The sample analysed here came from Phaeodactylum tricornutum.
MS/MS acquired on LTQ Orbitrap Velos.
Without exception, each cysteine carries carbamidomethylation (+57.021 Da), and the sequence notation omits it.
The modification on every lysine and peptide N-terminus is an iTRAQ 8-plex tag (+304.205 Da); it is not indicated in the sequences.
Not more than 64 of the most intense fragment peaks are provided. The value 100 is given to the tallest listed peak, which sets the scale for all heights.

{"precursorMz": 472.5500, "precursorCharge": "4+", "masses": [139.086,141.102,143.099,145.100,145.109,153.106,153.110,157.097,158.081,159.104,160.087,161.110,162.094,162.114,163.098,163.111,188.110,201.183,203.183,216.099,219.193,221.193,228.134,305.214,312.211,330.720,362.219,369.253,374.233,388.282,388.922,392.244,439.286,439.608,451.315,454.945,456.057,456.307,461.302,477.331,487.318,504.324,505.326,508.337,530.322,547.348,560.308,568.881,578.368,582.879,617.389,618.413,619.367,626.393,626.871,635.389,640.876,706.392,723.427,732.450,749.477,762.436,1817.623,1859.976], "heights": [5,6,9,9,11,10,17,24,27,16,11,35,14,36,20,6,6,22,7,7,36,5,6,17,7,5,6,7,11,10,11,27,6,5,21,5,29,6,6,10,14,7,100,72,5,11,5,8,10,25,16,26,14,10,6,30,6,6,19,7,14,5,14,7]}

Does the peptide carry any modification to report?
No, none.

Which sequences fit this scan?
SLINKSQGK
ID confidence: confident

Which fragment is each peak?
b2 = 505.326, y2 = 508.337, y6^2 = 635.389, b1 = 392.244, b3 = 618.413, b5^2 = 582.879, y1 = 451.315, y4 = 723.427, cleaved tag = 305.214, b6-18^2 = 617.389, y3-17 = 619.367, b2-18 = 487.318, int(NK) = 547.348, y5^2 = 578.368, a2 = 477.331, b6^2 = 626.393, b4 = 732.450, int(SQ) = 216.099, y6-17^2 = 626.871, int(IN) = 228.134, y4^2 = 362.219, y4-17 = 706.392, int(NKSQ) = 762.436

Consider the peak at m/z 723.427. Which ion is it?
The m/z 723.427 peak is y4, meaning the last 4 residues (SQGK), charge 1+.